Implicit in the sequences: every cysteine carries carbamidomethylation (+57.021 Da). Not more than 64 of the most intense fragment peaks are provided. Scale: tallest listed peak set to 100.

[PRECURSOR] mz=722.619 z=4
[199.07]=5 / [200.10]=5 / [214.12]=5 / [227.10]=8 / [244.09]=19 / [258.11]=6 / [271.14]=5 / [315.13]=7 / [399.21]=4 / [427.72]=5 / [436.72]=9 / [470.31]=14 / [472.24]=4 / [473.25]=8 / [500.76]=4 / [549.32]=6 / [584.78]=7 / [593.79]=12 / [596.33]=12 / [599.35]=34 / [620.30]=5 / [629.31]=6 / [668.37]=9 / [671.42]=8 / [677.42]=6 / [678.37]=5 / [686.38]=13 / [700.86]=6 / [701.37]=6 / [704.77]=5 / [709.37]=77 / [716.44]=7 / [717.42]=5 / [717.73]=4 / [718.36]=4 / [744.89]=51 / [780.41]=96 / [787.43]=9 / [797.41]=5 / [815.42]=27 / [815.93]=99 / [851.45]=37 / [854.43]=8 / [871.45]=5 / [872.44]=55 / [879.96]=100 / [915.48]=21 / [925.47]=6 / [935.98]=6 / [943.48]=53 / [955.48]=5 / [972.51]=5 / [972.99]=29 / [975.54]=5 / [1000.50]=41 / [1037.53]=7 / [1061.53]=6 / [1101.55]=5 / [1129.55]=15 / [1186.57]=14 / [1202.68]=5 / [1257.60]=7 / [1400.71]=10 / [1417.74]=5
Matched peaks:
| m/z | ion |
|---|---|
| 879.96 | y17^2+ |
| 815.93 | y15^2+ |
| 780.41 | y14^2+ |
| 709.37 | y12^2+ |
| 872.44 | b8 |
| 943.48 | b9 |
| 744.89 | y13^2+ |
| 1000.50 | b10 |
| 851.45 | y16^2+ |
| 599.35 | b5 |
| 972.99 | y19^2+ |
| 815.42 | b7 |
| 915.48 | a9 |
| 244.09 | int GEG |
| 1129.55 | b11 |
| 470.31 | b4 |
| 1186.57 | b12 |
| 686.38 | b6 |
| 596.33 | y10^2+ |
| 593.79 | b12^2+ |
| 1400.71 | y12-NH3 |
| 787.43 | a7 |
| 668.37 | b6-H2O |
| 436.72 | b8^2+ |
| 473.25 | y12^3+ |
| 854.43 | b8-H2O |
| 227.10 | int PE |
| 584.78 | b12-H2O^2+ |
| 315.13 | int EGAG |
| 1257.60 | b13 |
| 700.86 | y12-NH3^2+ |
| 925.47 | b9-H2O |
| 1061.53 | y9-NH3 |
| 629.31 | b13^2+ |
| 258.11 | int EGA |
| 549.32 | y4 |
| 972.51 | a10 |
| 1101.55 | y22^2+ |
| 797.41 | b7-H2O |
| 271.14 | int GAAA |
| 1417.74 | y12 |
| 678.37 | y5 |
| 427.72 | b8-H2O^2+ |
| 200.10 | int GAA |
| 620.30 | b13-H2O^2+ |
| 214.12 | int AAA |
| 399.21 | b7-H2O^2+ |
| 500.76 | b10^2+ |
| 472.24 | b9^2+ |
| 718.36 | prec-NH3^4+ |
Top candidate: RLSLESEGAGEGAAAAPELSALEEAFRR (99%)
Formula: C122H199N37O44; Calculated mass: 2886.4472 Da; Bond coverage: 16 of 27; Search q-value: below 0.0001; Precursor neutral mass: 2886.447 Da; Residues the ladder does not order: R1-L4, P17-E18, L19-E23, A25-R28

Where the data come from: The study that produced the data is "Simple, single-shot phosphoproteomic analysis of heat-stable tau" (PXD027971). Organisms in this study: Macaca mulatta and Rattus norvegicus. Sample conditions: material: dorsolateral prefrontal cortex; time: 25.3 years of age; age group: aged; extract: heat-stable fraction, total lysate (unenriched). The protease here was trypsin. The mass spectrometer used for acquisition was Q Exactive.